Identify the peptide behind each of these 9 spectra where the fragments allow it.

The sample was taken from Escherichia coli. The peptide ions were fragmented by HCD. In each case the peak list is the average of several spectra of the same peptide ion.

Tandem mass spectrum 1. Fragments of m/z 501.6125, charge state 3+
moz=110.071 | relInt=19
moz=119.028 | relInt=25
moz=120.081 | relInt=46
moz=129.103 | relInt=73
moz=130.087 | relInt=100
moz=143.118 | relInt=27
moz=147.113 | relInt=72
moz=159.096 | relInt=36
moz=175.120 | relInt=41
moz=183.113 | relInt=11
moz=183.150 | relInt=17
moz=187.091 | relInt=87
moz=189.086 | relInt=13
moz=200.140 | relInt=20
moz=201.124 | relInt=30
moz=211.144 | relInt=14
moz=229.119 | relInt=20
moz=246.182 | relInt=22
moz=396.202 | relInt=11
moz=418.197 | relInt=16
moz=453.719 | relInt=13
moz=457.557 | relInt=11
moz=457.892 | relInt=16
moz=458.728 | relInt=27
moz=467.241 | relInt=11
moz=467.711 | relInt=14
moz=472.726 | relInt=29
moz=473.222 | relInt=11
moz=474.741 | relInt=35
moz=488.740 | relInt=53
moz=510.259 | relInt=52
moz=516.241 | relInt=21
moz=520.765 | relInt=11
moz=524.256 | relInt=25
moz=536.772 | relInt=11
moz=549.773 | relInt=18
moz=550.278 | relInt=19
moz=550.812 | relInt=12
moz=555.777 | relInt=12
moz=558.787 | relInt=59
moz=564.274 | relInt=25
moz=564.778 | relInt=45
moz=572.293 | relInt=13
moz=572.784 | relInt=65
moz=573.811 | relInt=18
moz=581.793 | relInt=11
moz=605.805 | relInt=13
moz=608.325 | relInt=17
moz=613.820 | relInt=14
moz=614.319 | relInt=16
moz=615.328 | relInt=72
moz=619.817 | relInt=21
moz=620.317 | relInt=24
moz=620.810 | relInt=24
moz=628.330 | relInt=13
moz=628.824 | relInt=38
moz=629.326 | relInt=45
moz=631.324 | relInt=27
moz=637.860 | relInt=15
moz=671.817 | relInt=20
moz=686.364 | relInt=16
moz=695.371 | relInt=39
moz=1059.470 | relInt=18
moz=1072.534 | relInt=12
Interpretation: IDLTIVGPEAPLVK with a potassium ion in place of a proton (+37.956 Da) (unlocalised) [90%]
Organism: Escherichia coli
Peak identities:
130.087 → y1-NH3+
129.103 → y1-H2O+
147.113 → y1+
695.371 → y13++
201.124 → a2+
246.182 → y2+
229.119 → b2+
686.364 → y13-H2O++
637.860 → y12++
396.202 → y7++

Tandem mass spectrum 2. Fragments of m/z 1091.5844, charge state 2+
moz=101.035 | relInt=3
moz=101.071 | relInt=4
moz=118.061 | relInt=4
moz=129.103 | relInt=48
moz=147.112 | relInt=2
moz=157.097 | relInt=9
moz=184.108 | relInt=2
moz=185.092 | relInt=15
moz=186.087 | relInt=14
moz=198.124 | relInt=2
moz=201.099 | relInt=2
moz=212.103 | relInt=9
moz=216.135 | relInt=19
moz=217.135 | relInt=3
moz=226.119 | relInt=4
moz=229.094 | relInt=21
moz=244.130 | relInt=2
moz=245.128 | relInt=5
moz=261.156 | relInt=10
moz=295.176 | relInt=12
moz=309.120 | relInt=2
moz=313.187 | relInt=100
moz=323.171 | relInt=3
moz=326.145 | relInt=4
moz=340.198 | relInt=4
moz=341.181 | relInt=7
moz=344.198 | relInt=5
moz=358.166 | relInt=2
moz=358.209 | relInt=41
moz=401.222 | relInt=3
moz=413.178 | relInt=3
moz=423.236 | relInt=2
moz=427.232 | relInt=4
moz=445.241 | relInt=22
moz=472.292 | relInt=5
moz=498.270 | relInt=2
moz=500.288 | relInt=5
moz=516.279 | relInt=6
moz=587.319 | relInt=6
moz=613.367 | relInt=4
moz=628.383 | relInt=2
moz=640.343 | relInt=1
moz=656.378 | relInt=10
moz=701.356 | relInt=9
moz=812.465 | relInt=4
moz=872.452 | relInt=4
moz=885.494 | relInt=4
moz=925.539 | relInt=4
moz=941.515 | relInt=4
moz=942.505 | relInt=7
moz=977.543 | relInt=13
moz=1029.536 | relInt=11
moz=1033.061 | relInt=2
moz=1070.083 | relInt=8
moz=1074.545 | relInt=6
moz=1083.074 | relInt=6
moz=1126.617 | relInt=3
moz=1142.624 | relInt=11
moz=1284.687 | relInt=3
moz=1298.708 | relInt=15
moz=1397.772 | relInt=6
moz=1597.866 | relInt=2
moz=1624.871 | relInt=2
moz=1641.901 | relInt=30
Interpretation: [Carbamyl]-GQPSKPFVGVLSAGINAASPNK [99%]
Modified residues: carbamylation on the N-terminus
Organism: Escherichia coli
Peak identities:
313.187 → internal PSK
129.103 → y1-H2O+
358.209 → y3+
1641.901 → y17+
445.241 → y4+
229.094 → b2+
216.135 → internal SK
1298.708 → y14+
185.092 → internal PS
186.087 → internal NA
977.543 → y20++
295.176 → internal PSK-H2O
1142.624 → y12+
1029.536 → y11+
261.156 → y2+
656.378 → internal PSKPFV
212.103 → internal PN
157.097 → internal VG
701.356 → y7+
341.181 → y3-NH3+
942.505 → y10+
1083.074 → prec-NH3++
1397.772 → y15+
587.319 → y6+
516.279 → y5+
344.198 → internal PFV
472.292 → internal KPFV
245.128 → internal PF
500.288 → internal PFVGV
613.367 → internal PFVGVL
326.145 → b3+
885.494 → y18++
226.119 → internal QP
340.198 → y3-H2O+
427.232 → y4-H2O+
101.071 → imm(Q)
217.135 → internal PF-CO
413.178 → b4+
101.035 → b1+
401.222 → internal PFVG
1624.871 → y17-NH3+
201.099 → a2+
309.120 → b3-NH3+
498.270 → y5-H2O+
1033.061 → y21-NH3++
184.108 → internal PN-CO
198.124 → internal QP-CO
147.112 → y1+
244.130 → y2-NH3+

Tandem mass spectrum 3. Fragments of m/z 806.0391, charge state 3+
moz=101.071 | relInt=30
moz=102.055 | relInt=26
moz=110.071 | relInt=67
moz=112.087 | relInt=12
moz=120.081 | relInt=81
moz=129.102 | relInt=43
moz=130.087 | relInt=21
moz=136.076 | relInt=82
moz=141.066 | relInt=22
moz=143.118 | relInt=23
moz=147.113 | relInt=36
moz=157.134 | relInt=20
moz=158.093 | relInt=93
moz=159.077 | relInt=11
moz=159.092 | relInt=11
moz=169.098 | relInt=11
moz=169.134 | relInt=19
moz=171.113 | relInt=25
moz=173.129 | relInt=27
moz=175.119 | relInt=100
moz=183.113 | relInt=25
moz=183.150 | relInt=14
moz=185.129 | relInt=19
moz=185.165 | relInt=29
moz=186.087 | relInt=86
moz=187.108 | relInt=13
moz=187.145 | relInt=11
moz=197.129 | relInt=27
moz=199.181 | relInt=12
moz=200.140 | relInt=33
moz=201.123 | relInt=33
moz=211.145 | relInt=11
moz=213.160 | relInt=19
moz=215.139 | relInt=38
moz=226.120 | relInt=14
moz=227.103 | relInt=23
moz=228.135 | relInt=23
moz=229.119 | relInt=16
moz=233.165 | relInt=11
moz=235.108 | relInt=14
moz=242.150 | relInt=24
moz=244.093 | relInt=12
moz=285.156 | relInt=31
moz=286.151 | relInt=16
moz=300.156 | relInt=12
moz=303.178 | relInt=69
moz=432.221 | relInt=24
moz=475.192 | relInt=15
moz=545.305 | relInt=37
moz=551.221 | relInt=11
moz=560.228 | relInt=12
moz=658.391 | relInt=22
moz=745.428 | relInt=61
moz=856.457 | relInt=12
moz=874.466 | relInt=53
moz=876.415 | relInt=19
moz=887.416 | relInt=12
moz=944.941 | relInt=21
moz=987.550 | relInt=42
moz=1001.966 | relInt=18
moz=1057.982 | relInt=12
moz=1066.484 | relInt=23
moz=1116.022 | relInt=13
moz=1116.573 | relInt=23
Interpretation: NAVENHFDTSYELESLLEQR, carrying a sodium ion in place of a proton (+21.982 Da) at an undetermined site [99%]
Organism: Escherichia coli
Peak identities:
175.119 → y1+
158.093 → a2+
186.087 → b2+
136.076 → imm(Y)
120.081 → imm(F)
303.178 → y2+
110.071 → imm(H)
745.428 → y6+
874.466 → y7+
987.550 → y8+
545.305 → y4+
201.123 → internal SL
285.156 → b3+
101.071 → imm(Q)
173.129 → internal SL-CO
102.055 → imm(E)
171.113 → internal AV
183.113 → internal SL-H2O
432.221 → y3+
1066.484 → y17++
143.118 → internal AV-CO
658.391 → y5+
944.941 → y15++
876.415 → y14++
1001.966 → y16++
286.151 → y2-NH3+
229.119 → internal VE
475.192 → b8++
1116.022 → y18++
856.457 → y7-H2O+
300.156 → internal AVE
560.228 → b10-H2O++
1057.982 → y17-NH3++
244.093 → internal EN
112.087 → imm(R-NH3)

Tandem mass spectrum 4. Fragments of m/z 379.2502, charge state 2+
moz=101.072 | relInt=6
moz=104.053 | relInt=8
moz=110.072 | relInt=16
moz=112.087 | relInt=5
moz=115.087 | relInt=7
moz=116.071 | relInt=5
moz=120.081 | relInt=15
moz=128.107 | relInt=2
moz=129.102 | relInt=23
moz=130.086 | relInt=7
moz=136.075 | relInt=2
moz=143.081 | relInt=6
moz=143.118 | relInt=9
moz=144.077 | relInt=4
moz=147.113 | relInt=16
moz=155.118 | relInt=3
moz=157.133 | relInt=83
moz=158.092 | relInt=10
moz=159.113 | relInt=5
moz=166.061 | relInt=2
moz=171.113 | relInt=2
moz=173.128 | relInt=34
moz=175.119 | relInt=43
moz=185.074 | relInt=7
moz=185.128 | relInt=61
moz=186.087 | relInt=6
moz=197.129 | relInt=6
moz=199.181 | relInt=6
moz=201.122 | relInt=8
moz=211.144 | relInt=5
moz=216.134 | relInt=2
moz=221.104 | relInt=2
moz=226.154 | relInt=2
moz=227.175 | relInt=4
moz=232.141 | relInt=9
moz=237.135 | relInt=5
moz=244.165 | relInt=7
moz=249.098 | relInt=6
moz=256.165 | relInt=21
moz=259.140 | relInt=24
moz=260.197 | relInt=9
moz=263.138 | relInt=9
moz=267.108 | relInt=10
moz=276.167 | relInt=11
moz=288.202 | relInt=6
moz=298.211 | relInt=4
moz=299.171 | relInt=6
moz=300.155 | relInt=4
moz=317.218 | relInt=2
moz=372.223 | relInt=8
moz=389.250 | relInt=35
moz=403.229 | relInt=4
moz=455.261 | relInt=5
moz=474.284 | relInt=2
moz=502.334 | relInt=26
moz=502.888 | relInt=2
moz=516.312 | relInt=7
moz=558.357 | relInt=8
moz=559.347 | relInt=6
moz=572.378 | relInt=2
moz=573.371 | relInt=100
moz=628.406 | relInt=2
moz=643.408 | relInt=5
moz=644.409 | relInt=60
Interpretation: LAAITLR [70%]; or LAALITR [25%]
Peak identities (first sequence):
573.371 → y5+
157.133 → a2+
185.128 → b2+
644.409 → y6+
175.119 → y1+
389.250 → y3+
502.334 → y4+
256.165 → b3+
158.092 → y1-NH3+
372.223 → y3-NH3+
115.087 → internal AA-CO
288.202 → y2+
143.081 → internal AA
112.087 → imm(R-NH3)

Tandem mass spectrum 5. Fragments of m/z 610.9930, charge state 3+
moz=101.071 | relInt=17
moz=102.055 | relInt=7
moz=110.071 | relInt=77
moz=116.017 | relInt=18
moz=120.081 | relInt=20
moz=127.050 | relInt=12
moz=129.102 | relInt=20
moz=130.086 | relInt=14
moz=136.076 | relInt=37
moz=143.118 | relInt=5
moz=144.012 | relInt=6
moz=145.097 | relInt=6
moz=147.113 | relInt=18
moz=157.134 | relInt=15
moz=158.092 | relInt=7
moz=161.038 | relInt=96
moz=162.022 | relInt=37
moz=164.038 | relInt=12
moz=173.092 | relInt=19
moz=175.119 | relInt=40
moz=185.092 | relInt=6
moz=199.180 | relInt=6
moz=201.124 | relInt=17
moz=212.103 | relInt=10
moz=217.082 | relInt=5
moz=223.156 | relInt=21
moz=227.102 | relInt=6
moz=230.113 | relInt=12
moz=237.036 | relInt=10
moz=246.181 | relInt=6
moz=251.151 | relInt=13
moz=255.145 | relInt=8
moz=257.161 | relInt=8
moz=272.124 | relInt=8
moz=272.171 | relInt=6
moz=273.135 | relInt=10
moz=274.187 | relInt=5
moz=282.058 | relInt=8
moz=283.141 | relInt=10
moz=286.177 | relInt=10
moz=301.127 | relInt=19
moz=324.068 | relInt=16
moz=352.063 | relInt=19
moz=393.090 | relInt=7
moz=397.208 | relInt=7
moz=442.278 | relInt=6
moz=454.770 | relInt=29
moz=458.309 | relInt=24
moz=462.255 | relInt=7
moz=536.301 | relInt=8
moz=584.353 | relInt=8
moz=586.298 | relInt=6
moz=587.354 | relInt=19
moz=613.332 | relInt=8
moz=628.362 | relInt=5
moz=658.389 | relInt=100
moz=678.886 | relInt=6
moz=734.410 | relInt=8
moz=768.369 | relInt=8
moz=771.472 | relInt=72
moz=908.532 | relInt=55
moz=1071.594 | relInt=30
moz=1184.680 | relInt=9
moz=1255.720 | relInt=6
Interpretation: RSCQTALYHIAEALVR [99%]
Modified residues: none
Organism: Escherichia coli
Peak identities:
658.389 → y6+
110.071 → imm(H)
771.472 → y7+
908.532 → y8+
175.119 → y1+
136.076 → imm(Y)
1071.594 → y9+
454.770 → y8++
458.309 → y4+
223.156 → internal HI-CO
301.127 → internal YH
173.092 → internal TA
587.354 → y5+
101.071 → imm(Q)
251.151 → internal HI
230.113 → internal QT
286.177 → internal TAL
273.135 → internal YH-CO
212.103 → internal QT-H2O
1184.680 → y10+
536.301 → y9++
272.124 → internal AEA
257.161 → y2-NH3+
102.055 → imm(E)
158.092 → y1-NH3+
1255.720 → y11+
145.097 → internal TA-CO
678.886 → y12++
274.187 → y2+
628.362 → y11++

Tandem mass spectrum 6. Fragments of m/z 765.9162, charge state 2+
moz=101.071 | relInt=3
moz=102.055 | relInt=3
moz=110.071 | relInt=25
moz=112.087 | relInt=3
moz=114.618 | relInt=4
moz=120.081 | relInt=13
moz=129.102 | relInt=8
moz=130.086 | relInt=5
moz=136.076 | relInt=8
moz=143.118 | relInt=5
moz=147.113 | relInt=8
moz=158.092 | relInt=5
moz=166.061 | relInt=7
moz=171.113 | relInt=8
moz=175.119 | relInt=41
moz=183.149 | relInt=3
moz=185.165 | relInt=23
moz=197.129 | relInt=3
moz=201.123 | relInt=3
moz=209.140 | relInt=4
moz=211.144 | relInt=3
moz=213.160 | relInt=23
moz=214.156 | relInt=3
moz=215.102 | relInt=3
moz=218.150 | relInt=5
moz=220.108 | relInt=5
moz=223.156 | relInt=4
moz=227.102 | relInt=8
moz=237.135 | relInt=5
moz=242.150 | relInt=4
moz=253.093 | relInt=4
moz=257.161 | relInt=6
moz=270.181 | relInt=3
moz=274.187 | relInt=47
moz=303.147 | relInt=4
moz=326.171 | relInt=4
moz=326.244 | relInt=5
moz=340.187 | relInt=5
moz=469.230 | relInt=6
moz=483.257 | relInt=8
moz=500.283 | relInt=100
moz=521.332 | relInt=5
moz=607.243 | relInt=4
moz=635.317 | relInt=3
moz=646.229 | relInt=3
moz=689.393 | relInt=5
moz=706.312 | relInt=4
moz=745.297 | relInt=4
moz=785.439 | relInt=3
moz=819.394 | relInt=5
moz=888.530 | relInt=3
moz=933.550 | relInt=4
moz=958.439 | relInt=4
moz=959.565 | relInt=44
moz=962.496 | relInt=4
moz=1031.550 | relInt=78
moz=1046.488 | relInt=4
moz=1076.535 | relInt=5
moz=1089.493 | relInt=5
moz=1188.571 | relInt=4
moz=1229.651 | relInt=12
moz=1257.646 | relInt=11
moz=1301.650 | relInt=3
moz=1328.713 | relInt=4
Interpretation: VILVGNLGQDPEVR with a sodium ion in place of a proton (+21.982 Da); the site is not settled [90%]
Organism: Escherichia coli
Peak identities:
500.283 → y4+
1031.550 → b10+
274.187 → y2+
175.119 → y1+
185.165 → a2+
213.160 → b2+
1229.651 → a12+
1257.646 → b12+
171.113 → internal LG
483.257 → y4-NH3+
227.102 → internal PE
257.161 → y2-NH3+
326.244 → b3+
143.118 → internal LG-CO
158.092 → y1-NH3+
1089.493 → y10-NH3+
326.171 → internal PEV
1188.571 → y11-NH3+
270.181 → internal LVG
112.087 → imm(R-NH3)
101.071 → imm(Q)
1301.650 → y12-NH3+
102.055 → imm(E)

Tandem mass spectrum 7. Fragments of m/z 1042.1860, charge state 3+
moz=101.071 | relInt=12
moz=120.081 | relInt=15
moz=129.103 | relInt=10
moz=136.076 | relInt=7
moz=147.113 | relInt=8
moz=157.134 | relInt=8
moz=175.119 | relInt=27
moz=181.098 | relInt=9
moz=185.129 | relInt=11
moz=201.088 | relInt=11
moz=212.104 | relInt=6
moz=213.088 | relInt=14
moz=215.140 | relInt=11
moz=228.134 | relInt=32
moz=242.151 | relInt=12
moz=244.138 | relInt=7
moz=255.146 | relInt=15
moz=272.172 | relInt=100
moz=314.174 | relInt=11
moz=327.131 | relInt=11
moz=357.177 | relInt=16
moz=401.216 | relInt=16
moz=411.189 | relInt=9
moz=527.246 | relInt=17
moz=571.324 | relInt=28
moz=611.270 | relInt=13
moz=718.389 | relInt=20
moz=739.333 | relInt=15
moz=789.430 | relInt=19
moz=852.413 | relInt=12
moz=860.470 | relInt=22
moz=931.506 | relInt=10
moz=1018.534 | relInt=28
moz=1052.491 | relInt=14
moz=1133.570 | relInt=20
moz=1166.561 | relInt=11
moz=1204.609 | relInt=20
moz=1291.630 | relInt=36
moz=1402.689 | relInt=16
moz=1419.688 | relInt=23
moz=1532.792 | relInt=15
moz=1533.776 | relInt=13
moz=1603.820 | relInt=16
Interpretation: [Carboxymethyl]-AINPDPTAEQLAEIAIQSADSAAAFGIEPR [99%]
Modified residues: carboxymethylation on the N-terminus
Organism: Escherichia coli
Peak identities:
272.172 → y2+
1291.630 → y13+
228.134 → internal IN
1018.534 → y10+
571.324 → y5+
175.119 → y1+
1419.688 → y14+
860.470 → y8+
718.389 → y6+
1133.570 → y11+
1204.609 → y12+
789.430 → y7+
527.246 → internal PTAEQ
401.216 → y3+
1603.820 → y16+
357.177 → b3+
1402.689 → y14-NH3+
120.081 → imm(F)
255.146 → y2-NH3+
1532.792 → y15+
213.088 → internal PD
611.270 → internal PDPTAE
1533.776 → y15+ iso1
242.151 → internal QL
101.071 → imm(Q)
327.131 → internal NPD
201.088 → internal AE
314.174 → internal LAE
185.129 → internal LA
215.140 → a2+
931.506 → y9+
411.189 → internal PDPT
157.134 → internal LA-CO
212.104 → internal NP

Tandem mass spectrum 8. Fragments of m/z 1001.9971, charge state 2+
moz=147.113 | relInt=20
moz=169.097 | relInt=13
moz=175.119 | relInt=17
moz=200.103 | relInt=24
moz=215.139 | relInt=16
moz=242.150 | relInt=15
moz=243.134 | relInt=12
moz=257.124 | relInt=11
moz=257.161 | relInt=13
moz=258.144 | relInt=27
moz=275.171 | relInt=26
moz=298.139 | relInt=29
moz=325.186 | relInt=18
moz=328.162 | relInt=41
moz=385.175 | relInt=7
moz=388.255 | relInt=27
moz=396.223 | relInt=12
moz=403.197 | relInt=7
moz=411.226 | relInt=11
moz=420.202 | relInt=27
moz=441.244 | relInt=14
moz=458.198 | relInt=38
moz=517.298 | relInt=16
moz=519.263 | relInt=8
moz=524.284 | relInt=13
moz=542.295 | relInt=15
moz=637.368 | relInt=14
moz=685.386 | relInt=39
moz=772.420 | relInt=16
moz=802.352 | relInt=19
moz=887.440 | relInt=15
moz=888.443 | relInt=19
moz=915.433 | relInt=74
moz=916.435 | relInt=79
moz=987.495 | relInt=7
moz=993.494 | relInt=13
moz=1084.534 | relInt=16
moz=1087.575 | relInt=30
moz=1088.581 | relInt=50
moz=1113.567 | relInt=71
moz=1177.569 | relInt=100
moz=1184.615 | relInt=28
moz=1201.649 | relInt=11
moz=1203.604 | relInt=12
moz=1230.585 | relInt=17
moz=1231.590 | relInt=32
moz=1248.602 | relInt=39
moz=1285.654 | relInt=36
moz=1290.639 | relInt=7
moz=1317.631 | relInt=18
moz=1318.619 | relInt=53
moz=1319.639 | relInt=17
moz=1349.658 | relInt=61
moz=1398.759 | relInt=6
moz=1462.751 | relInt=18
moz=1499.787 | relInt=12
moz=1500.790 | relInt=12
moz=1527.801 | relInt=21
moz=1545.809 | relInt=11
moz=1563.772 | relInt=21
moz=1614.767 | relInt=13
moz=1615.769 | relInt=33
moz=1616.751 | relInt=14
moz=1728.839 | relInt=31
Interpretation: RGEDASWLPAF[Deamidated]SPAELQK [99%]
Modified residues: deamidation on F11
Organism: Escherichia coli
Peak identities:
916.435 → b8+ iso1
915.433 → b8+
1318.619 → b12+
1088.581 → y10+
685.386 → y6+
458.198 → b4+
1615.769 → b15+
1231.590 → b11+
1728.839 → b16+
298.139 → internal PAE
1184.615 → y11-NH3+
258.144 → y2-NH3+
388.255 → y3+
275.171 → y2+
1527.801 → y14-H2O+
147.113 → y1+
802.352 → b7+
1319.639 → b12+ iso1
772.420 → y7+
517.298 → y4+
887.440 → a8+
1616.751 → b15+ iso1
257.161 → y2-H2O+
993.494 → prec-NH3++
1201.649 → y11+
1545.809 → y14+
411.226 → internal PAEL
385.175 → internal SPAE

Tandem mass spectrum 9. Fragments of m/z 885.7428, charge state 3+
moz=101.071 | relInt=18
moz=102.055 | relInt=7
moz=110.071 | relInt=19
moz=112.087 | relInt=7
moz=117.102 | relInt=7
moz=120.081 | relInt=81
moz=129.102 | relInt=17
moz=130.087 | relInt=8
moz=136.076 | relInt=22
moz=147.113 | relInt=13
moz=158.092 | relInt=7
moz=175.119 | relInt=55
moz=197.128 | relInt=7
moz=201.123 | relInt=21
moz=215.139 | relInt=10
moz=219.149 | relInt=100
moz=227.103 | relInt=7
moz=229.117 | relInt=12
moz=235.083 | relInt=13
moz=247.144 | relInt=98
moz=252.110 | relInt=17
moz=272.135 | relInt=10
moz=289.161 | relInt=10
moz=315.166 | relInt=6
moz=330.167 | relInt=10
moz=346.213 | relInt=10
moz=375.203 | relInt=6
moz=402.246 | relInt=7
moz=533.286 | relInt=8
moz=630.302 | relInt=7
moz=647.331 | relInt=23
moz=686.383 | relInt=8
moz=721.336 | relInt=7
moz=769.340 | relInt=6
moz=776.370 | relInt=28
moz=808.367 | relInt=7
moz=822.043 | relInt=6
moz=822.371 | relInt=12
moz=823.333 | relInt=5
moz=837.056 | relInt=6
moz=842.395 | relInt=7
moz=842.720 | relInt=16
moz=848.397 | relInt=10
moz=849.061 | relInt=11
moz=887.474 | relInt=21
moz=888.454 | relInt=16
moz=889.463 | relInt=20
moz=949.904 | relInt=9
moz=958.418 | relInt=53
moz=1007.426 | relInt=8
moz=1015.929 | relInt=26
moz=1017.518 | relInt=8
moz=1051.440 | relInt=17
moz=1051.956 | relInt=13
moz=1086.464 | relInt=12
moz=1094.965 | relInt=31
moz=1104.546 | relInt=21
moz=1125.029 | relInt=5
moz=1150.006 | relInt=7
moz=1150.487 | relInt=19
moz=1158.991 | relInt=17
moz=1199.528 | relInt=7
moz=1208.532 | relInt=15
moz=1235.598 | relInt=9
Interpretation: VFVQSANGNEETQM[Oxidation]SQIENMINR [99%]
Modified residues: oxidation on M14
Organism: Escherichia coli
Peak identities:
219.149 → a2+
247.144 → b2+
120.081 → imm(F)
175.119 → y1+
776.370 → y6+
647.331 → y5+
1104.546 → y9+
889.463 → y7+
101.071 → imm(Q)
346.213 → b3+
272.135 → y2-NH3+
289.161 → y2+
1017.518 → y8+
533.286 → y4+
112.087 → imm(R-NH3)
630.302 → y5-NH3+
158.092 → y1-NH3+
402.246 → y3+
102.055 → imm(E)
315.166 → internal VQS
375.203 → internal FVQ